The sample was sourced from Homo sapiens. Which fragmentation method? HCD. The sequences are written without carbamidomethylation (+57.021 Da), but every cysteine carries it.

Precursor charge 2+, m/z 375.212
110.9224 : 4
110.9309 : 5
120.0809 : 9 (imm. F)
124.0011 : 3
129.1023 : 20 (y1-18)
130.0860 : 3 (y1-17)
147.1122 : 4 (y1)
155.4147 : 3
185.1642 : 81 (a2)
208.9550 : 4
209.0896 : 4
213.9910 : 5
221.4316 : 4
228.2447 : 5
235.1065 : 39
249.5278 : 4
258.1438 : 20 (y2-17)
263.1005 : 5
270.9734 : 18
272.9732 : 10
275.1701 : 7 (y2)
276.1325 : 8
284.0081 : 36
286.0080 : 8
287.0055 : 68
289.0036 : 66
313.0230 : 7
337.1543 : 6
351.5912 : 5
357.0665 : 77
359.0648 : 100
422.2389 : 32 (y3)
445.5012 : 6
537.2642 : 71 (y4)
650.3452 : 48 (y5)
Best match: VLDFQK - very strong
Modified residues: none; Elemental formula: C35H56N8O10; Bonds covered: 5 of 5; Order not fixed by the main ion series: none